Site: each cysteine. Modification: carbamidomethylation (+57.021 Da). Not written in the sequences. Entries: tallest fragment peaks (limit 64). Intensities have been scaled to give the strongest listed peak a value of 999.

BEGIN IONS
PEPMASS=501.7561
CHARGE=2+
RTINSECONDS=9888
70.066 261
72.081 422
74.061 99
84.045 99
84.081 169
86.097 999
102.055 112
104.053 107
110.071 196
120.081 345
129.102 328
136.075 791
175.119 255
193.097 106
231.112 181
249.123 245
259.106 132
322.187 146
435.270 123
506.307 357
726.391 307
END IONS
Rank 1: EFGYAIFR (confidence 99%)
Precursor mass error: +0.6 ppm
Share of listed intensity explained: 68%
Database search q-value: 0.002
Protein match: Mechanosensitive ion channel protein (PP_1728, Q88M46)
Species: Pseudomonas putida
Matched peaks:
- 175.12: y1
- 322.19: y2
- 435.27: y3
- 506.31: y4
- 726.39: y6
- 259.11: b2-H2O
- 102.06: a1
- 249.12: a2
- 84.05: imm(E-H2O)
- 86.10: imm(L/I)
- 120.08: imm(F)
- 136.08: imm(Y)

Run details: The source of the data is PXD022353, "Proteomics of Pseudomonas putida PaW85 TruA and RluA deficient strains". The sample material stems from Pseudomonas putida KT2440. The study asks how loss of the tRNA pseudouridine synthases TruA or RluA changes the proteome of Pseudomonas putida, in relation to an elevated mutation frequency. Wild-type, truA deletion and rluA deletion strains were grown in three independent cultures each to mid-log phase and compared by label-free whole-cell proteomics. The sample: strain: PaW85 (KT2440 isogenic); material: whole cells; genotype: rluA deletion; medium: M9 glucose + casamino acids; time: mid-log phase. Proteins were subjected to digestion with trypsin. What were the spectra measured on? LTQ Orbitrap XL.